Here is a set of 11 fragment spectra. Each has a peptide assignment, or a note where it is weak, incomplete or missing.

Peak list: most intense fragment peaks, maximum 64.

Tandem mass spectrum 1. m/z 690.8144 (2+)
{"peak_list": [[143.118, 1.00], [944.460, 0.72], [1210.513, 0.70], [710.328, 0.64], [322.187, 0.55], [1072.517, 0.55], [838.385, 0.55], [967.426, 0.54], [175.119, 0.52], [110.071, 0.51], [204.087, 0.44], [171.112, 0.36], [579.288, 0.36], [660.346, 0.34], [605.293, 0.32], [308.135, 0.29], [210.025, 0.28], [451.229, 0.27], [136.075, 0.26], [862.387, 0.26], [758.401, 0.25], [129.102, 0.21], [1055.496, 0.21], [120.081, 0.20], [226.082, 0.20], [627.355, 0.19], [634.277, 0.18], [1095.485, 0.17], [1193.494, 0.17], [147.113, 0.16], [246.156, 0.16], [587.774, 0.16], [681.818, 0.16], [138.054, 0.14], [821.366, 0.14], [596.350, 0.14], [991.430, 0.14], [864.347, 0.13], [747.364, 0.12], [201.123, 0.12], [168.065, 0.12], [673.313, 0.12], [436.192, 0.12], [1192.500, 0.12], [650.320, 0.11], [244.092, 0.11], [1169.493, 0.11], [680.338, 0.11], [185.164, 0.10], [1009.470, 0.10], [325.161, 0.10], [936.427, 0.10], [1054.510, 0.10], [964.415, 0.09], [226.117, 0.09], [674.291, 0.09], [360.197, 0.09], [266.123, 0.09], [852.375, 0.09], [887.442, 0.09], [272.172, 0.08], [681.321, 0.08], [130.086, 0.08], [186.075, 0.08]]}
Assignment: GIS[Formyl]QEQMQEFR (prob. 0.90)
Monoisotopic mass: 1379.6140 Da; Explained intensity: 43%; Bonds covered: 9 of 10; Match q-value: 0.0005; Observed mass: 1379.614 Da
Annotation:
120.081 → imm. F
143.118 → a2
171.112 → b2
175.119 → y1
226.082 → internal-S[Formyl]Q-H2O
244.092 → internal-S[Formyl]Q
322.187 → y2
451.229 → y3
579.288 → y4
710.328 → y5
821.366 → y6-NH3
838.385 → y6
967.426 → y7
1095.485 → y8
1192.500 → y9-H2O
1193.494 → y9-NH3
1210.513 → y9

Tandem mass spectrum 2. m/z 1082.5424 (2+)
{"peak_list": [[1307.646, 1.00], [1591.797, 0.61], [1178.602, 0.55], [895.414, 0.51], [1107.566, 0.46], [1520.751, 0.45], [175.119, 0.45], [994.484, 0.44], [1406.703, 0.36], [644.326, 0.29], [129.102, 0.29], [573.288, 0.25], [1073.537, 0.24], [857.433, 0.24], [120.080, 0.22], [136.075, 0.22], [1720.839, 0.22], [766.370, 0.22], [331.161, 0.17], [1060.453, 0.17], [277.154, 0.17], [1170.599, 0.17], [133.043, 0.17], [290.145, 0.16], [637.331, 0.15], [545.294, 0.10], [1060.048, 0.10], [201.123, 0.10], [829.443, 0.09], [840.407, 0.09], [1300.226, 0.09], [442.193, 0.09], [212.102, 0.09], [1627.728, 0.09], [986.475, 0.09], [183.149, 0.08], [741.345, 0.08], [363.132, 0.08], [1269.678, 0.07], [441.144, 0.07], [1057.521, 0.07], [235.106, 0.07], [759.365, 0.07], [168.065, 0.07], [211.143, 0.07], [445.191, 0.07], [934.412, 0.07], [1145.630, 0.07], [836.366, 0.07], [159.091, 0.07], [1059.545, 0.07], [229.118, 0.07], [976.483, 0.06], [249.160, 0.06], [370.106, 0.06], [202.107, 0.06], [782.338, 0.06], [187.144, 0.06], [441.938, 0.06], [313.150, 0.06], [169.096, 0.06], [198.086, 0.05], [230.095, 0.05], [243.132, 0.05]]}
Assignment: KSDLEANVEALVEES[Formyl]SFLR (prob. 0.45); alternatively KSDLEANVEALVEESS[Formyl]FLR (prob. 0.45)
Observed mass: 2163.070 Da
Annotation for the leading candidate:
120.080 → imm. F
175.119 → y1
201.123 → internal-DL-CO
229.118 → internal-DL
235.106 → internal-SF
243.132 → internal-LE
313.150 → b3-H2O
331.161 → b3
445.191 → internal-SDLE
545.294 → a5
573.288 → b5
637.331 → y5
644.326 → b6
741.345 → b7-NH3
766.370 → y6
829.443 → a8
840.407 → b8-NH3
857.433 → b8
895.414 → y7
976.483 → y8-H2O
986.475 → b9
994.484 → y8
1057.521 → b10
1073.537 → precursor-H2O²⁺
1107.566 → y9
1170.599 → b11
1178.602 → y10
1269.678 → b12
1307.646 → y11
1406.703 → y12
1520.751 → y13
1591.797 → y14
1720.839 → y15

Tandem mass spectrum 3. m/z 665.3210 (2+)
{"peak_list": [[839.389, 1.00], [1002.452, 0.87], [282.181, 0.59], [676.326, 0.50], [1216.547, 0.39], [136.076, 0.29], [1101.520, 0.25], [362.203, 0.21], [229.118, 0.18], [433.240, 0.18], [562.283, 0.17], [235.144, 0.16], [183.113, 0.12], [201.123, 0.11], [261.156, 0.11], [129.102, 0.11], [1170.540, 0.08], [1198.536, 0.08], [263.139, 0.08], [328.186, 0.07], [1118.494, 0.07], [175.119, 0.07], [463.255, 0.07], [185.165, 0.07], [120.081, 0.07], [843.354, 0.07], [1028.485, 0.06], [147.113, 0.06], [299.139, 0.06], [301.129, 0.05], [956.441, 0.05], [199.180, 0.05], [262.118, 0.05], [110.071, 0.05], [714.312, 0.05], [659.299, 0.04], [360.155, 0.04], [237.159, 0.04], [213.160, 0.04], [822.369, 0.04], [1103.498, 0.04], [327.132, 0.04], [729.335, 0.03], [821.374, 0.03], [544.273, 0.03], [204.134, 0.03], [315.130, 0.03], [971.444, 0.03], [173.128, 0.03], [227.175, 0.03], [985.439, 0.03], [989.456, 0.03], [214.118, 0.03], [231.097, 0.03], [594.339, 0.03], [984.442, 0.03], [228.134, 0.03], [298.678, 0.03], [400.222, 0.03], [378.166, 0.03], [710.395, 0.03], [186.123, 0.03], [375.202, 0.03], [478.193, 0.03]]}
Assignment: IS[Formyl]VYYNEATGGK (prob. 0.85)
Monoisotopic mass: 1328.6248 Da; Explained intensity: 72%; Bonds covered: 11 of 11; Observed mass: 1328.627 Da
Annotation:
129.102 → y1-H2O
136.076 → imm. Y
147.113 → y1
186.123 → y2-H2O
201.123 → a2
204.134 → y2
229.118 → b2
235.144 → internal-VY-CO
261.156 → y3
263.139 → internal-VY
299.139 → internal-YY-CO
315.130 → internal-NEA
327.132 → internal-YY
328.186 → b3
360.155 → internal-S[Formyl]VY-H2O
362.203 → y4
378.166 → internal-S[Formyl]VY
433.240 → y5
478.193 → internal-YNEA
544.273 → y6-H2O
562.283 → y6
659.299 → y7-NH3
676.326 → y7
821.374 → y8-H2O
822.369 → y8-NH3
839.389 → y8
984.442 → y9-H2O
985.439 → y9-H2O+i
1002.452 → y9
1101.520 → y10
1198.536 → y11-H2O
1216.547 → y11

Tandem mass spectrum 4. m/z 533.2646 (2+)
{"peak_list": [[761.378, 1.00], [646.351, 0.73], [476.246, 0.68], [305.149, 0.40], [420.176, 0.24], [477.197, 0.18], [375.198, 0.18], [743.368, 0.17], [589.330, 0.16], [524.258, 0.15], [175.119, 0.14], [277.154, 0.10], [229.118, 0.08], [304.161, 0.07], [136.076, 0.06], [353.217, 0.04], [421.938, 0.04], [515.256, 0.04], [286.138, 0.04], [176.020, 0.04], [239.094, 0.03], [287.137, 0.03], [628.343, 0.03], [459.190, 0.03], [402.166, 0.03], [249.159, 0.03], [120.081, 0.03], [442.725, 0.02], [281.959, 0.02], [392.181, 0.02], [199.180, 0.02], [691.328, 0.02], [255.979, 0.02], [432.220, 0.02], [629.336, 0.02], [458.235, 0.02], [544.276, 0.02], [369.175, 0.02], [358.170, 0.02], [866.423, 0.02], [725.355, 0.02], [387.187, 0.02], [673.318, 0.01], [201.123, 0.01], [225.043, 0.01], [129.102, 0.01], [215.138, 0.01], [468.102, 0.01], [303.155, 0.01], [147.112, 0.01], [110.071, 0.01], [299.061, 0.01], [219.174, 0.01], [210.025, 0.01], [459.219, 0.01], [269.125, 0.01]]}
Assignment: [Formyl]-YLDGLTAER (prob. 0.90)
Monoisotopic mass: 1064.5138 Da; Explained intensity: 89%; Bonds covered: 7 of 8; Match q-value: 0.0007; Observed mass: 1064.515 Da
Annotation:
136.076 → imm. Y
175.119 → y1
201.123 → internal-LD-CO
215.138 → internal-LT
229.118 → internal-LD
277.154 → a2
286.138 → internal-LDG
287.137 → b2-H2O
304.161 → y2
305.149 → b2
358.170 → y3-NH3
375.198 → y3
387.187 → internal-DGLT
392.181 → a3
402.166 → b3-H2O
420.176 → b3
458.235 → y4-H2O
459.190 → b4-H2O
459.219 → y4-NH3
476.246 → y4
477.197 → b4
524.258 → precursor-H2O²⁺
589.330 → y5
628.343 → y6-H2O
646.351 → y6
673.318 → b6-H2O
691.328 → b6
743.368 → y7-H2O
761.378 → y7

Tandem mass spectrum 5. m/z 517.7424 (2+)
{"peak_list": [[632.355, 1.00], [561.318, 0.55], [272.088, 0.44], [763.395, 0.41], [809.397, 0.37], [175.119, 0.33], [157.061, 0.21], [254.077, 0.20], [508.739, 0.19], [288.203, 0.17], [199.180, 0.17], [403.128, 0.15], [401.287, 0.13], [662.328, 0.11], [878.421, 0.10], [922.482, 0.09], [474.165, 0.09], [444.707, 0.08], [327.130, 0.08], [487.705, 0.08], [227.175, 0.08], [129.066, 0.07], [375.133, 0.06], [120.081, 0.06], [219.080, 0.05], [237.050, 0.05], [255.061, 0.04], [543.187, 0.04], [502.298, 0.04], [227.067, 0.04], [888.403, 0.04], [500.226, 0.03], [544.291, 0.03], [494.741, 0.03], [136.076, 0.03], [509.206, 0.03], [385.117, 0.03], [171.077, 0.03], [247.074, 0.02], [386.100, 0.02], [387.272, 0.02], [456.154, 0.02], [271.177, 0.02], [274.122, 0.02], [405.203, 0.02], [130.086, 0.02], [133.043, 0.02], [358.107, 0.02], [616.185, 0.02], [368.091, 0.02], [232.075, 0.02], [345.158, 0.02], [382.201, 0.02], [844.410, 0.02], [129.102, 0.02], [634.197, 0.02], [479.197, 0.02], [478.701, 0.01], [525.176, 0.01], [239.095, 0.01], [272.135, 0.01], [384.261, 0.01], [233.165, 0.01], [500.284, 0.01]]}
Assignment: [Formyl]-QDMAC[Carbamidomethyl]LIR (prob. 0.90)
Monoisotopic mass: 1033.4685 Da; Explained intensity: 77%; Bonds covered: 7 of 7; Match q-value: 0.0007; Observed mass: 1033.470 Da
Annotation:
129.066 → a1
133.043 → imm. C(cam)
157.061 → b1
175.119 → y1
199.180 → internal-LI-CO
219.080 → internal-DM-CO
227.175 → internal-LI
232.075 → internal-AC[Carbamidomethyl]
247.074 → internal-DM
254.077 → b2-H2O
255.061 → b2-NH3
271.177 → y2-NH3
272.088 → b2
274.122 → internal-C[Carbamidomethyl]L
288.203 → y2
345.158 → internal-AC[Carbamidomethyl]L
375.133 → a3
382.201 → y6²⁺
384.261 → y3-NH3
385.117 → b3-H2O
386.100 → b3-NH3
401.287 → y3
403.128 → b3
456.154 → b4-H2O
474.165 → b4
508.739 → precursor-H2O²⁺
544.291 → y4-NH3
561.318 → y4
616.185 → b5-H2O
632.355 → y5
634.197 → b5
763.395 → y6
878.421 → y7

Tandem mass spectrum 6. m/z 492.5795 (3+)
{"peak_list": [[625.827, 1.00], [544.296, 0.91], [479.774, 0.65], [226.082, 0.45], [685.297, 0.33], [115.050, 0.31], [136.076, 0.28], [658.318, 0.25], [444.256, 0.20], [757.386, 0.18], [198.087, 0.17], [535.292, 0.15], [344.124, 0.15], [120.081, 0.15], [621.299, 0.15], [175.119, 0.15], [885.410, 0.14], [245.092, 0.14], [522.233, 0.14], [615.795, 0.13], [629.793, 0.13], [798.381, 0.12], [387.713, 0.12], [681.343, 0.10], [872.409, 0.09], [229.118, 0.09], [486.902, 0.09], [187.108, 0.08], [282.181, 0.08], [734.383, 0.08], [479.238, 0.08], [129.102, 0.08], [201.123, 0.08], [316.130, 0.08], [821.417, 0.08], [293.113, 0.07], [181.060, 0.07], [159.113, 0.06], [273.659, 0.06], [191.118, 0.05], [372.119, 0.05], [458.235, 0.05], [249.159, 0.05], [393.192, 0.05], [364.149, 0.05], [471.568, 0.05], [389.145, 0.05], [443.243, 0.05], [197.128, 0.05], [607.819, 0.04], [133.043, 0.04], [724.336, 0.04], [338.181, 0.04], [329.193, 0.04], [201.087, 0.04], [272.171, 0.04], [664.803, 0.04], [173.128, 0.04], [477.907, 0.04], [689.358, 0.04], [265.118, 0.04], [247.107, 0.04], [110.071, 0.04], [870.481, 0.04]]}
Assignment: NQ[Ammonia-loss]YEALVETNRR (prob. 0.70)
Observed mass: 1474.717 Da
Annotation:
136.076 → imm. Y
175.119 → y1
198.087 → a2
201.087 → internal-EA
201.123 → internal-VE-CO
226.082 → b2
229.118 → internal-VE
265.118 → internal-YE-CO
273.659 → y4²⁺
293.113 → internal-YE
338.181 → y5²⁺
364.149 → internal-YEA
372.119 → b3-NH3
387.713 → y6²⁺
389.145 → b3
444.256 → y7²⁺
479.774 → y8²⁺
486.902 → precursor-NH3³⁺
535.292 → y9-H2O²⁺
544.296 → y9²⁺
625.827 → y10²⁺
681.343 → y11²⁺
870.481 → y7-NH3

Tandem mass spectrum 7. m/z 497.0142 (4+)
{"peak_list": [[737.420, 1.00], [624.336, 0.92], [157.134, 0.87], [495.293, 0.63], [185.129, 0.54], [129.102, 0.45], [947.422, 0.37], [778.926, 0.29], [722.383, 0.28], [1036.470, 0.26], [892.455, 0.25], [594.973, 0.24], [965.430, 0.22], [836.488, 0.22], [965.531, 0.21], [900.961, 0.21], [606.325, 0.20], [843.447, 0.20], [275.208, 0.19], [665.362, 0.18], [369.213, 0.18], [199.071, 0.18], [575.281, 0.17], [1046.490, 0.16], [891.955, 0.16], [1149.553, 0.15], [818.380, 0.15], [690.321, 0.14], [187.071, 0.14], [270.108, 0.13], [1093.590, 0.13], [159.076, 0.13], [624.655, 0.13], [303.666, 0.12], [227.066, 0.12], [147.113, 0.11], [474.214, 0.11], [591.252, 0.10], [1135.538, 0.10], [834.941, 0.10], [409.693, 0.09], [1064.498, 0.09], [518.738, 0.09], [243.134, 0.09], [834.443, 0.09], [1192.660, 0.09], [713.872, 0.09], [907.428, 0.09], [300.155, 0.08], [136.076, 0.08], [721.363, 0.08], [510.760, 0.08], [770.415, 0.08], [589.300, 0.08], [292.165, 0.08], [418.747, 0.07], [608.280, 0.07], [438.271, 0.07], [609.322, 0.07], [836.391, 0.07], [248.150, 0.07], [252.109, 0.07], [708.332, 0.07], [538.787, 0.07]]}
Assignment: LAS[Formyl]ELNHVQEVLEGYKK (prob. 0.90)
Monoisotopic mass: 1984.0266 Da; Explained intensity: 75%; Bonds covered: 16 of 16; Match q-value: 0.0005; Observed mass: 1984.028 Da
Annotation:
129.102 → y1-H2O
136.076 → imm. Y
147.113 → y1
157.134 → a2
159.076 → internal-AS[Formyl]-CO
185.129 → b2
187.071 → internal-AS[Formyl]
243.134 → internal-EL
248.150 → y4²⁺
252.109 → internal-NH
275.208 → y2
292.165 → internal-YK
300.155 → b3
303.666 → y5-H2O²⁺
369.213 → y6²⁺
418.747 → y7²⁺
438.271 → y3
495.293 → y4
510.760 → b9²⁺
538.787 → y9-NH3²⁺
575.281 → b10²⁺
606.325 → y5-H2O
624.336 → y5
624.655 → y16³⁺
665.362 → y11²⁺
713.872 → y12-NH3²⁺
722.383 → y12²⁺
737.420 → y6
770.415 → y13-NH3²⁺
778.926 → y13²⁺
834.443 → y14-H2O²⁺
834.941 → y14-NH3²⁺
836.488 → y7
843.447 → y14²⁺
891.955 → y15-H2O²⁺
892.455 → b8
900.961 → y15²⁺
965.531 → y8
1093.590 → y9
1149.553 → b10
1192.660 → y10

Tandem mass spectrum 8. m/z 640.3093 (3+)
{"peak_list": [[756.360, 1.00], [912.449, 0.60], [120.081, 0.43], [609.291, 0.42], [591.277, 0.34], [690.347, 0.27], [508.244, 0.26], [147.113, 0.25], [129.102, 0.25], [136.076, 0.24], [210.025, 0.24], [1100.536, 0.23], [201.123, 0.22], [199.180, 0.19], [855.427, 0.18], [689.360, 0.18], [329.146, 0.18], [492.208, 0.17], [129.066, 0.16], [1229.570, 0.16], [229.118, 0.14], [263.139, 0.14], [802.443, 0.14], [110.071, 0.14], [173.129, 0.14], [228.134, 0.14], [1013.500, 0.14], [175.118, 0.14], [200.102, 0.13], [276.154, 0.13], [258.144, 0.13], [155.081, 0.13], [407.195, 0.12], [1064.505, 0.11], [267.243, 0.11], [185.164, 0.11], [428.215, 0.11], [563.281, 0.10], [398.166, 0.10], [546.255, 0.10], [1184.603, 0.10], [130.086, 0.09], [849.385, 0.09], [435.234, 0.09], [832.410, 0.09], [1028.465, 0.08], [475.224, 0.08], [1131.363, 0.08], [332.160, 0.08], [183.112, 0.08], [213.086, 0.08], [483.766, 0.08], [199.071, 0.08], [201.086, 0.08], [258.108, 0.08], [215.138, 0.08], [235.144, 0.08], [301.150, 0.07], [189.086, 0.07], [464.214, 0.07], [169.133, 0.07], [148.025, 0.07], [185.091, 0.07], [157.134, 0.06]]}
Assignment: AGAEYVVESTGVFTTMEK (prob. 0.99)
Monoisotopic mass: 1917.9030 Da; Explained intensity: 68%; Bonds covered: 16 of 17; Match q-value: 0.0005; Observed mass: 1917.906 Da
Annotation:
120.081 → imm. F
129.066 → b2
129.102 → y1-H2O
130.086 → y1-NH3
136.076 → imm. Y
147.113 → y1
189.086 → internal-ST
200.102 → b3
201.086 → internal-AE
201.123 → internal-VE-CO
229.118 → internal-VE
235.144 → internal-YV-CO
258.108 → internal-GAE
258.144 → y2-H2O
263.139 → internal-YV
276.154 → y2
301.150 → a4
329.146 → b4
407.195 → y3
428.215 → y7²⁺
464.214 → a5
492.208 → b5
508.244 → y4
563.281 → a6
591.277 → b6
609.291 → y5
690.347 → b7
756.360 → y6
855.427 → y7
912.449 → y8
1013.500 → y9
1100.536 → y10
1229.570 → y11

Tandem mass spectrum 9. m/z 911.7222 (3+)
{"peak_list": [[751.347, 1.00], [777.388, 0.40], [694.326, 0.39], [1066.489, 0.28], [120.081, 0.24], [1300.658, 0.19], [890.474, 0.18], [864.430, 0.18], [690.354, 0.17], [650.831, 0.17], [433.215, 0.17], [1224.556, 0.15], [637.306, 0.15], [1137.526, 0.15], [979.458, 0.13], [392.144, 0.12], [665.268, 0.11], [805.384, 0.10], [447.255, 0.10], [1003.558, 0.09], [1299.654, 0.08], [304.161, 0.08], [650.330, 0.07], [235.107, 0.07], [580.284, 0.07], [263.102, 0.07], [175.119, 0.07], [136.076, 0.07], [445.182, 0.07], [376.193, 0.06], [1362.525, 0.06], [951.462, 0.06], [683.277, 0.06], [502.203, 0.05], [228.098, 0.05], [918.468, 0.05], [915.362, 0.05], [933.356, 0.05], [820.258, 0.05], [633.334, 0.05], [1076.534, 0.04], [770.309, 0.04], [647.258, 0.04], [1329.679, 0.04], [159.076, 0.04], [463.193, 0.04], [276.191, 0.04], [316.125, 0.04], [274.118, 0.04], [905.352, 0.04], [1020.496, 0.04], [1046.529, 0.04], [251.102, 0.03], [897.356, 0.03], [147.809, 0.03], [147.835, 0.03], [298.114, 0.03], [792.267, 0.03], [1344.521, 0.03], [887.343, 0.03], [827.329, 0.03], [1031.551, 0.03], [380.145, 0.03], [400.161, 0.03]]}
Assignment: GGGGSFGYSYGGGSGGGFSASS[Formyl]LGGGFGGGSR (prob. 0.60); alternatively GGGGSFGYSYGGGSGGGFSAS[Formyl]SLGGGFGGGSR (prob. 0.30)
Observed mass: 2732.145 Da
Annotation for the leading candidate:
120.081 → imm. F
136.076 → imm. Y
159.076 → internal-SA
175.119 → y1
235.107 → internal-SF
251.102 → internal-YS
298.114 → b5-H2O
316.125 → b5
376.193 → y4
433.215 → y5
445.182 → b6-H2O
463.193 → b6
502.203 → b7-H2O
580.284 → y6
637.306 → y7
665.268 → b8-H2O
683.277 → b8
694.326 → y8
751.347 → y9
770.309 → b9
864.430 → y10
915.362 → b10-H2O
979.458 → y11
1066.489 → y12
1137.526 → y13
1224.556 → y14
1344.521 → b17-H2O
1362.525 → b17

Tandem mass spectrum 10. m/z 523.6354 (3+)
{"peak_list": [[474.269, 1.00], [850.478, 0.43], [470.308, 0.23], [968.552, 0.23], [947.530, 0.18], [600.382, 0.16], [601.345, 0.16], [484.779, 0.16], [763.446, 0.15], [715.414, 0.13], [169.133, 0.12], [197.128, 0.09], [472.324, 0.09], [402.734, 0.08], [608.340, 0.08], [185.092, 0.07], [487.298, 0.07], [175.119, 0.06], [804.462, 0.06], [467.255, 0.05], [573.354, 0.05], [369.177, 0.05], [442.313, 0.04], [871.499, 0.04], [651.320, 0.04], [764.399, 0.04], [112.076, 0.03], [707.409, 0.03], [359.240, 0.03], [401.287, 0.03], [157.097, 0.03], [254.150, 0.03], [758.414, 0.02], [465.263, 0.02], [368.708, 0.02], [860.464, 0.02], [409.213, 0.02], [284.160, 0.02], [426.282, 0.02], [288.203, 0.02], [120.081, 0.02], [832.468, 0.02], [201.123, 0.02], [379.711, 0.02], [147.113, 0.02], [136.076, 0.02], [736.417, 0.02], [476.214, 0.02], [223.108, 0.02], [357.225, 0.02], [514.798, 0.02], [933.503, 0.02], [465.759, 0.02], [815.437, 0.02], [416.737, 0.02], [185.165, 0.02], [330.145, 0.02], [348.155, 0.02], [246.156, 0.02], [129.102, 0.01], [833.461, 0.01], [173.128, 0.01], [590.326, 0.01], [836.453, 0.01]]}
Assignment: RVTIMPK[Formyl]DIQLAR (prob. 0.90)
Monoisotopic mass: 1567.8868 Da; Explained intensity: 32%; Bonds covered: 10 of 12; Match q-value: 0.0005; Observed mass: 1567.884 Da
Annotation:
120.081 → b2-NH3²⁺
175.119 → y1
246.156 → y2
357.225 → b3
359.240 → y3
369.177 → internal-PK[Formyl]D
442.313 → a4
470.308 → b4
484.779 → y8²⁺
487.298 → y4
573.354 → a5
600.382 → y5
601.345 → b5
715.414 → y6
871.499 → y7
968.552 → y8

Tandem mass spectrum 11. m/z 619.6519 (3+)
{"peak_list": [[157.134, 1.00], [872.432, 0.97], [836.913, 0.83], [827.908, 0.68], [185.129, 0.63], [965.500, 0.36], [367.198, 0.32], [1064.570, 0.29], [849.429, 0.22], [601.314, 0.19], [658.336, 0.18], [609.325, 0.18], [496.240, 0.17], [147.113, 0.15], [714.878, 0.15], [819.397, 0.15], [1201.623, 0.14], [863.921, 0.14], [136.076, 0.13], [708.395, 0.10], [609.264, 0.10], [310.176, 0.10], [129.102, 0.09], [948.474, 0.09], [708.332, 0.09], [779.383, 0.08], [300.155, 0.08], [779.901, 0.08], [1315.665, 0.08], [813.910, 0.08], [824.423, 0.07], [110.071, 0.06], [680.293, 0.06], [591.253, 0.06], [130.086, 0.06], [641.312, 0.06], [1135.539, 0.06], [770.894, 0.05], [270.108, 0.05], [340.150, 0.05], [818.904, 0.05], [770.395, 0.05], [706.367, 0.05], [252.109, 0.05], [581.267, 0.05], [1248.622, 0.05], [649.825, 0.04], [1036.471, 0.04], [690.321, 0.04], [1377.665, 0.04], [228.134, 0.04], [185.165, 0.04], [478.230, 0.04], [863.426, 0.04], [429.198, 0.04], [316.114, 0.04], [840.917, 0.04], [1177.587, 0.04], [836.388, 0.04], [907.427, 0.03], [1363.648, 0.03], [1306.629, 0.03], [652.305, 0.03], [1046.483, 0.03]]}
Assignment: LAS[Formyl]ELNHVQEVLEGYK (prob. 0.90)
Monoisotopic mass: 1855.9316 Da; Explained intensity: 81%; Bonds covered: 14 of 15; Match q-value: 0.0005; Observed mass: 1855.934 Da
Annotation:
110.071 → imm. H
129.102 → y1-H2O
130.086 → y1-NH3
136.076 → imm. Y
147.113 → y1
157.134 → a2
185.129 → b2
228.134 → internal-LN
252.109 → internal-NH
300.155 → b3
310.176 → y2
316.114 → internal-AS[Formyl]E
367.198 → y3
429.198 → b4
478.230 → y4-H2O
496.240 → y4
601.314 → y10²⁺
609.325 → y5
649.825 → y11-NH3²⁺
658.336 → y11²⁺
706.367 → y12-NH3²⁺
708.395 → y6
714.878 → y12²⁺
770.395 → y13-H2O²⁺
770.894 → y13-H2O²⁺+i
827.908 → y14-H2O²⁺
836.913 → y14²⁺
863.426 → y15-H2O²⁺
863.921 → y15-NH3²⁺
872.432 → y15²⁺
948.474 → y8-NH3
965.500 → y8
1064.570 → y9
1201.623 → y10
1248.622 → b11
1315.665 → y11

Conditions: Derived from Homo sapiens. The protease used was trypsin. MS/MS acquired on Orbitrap Fusion Lumos.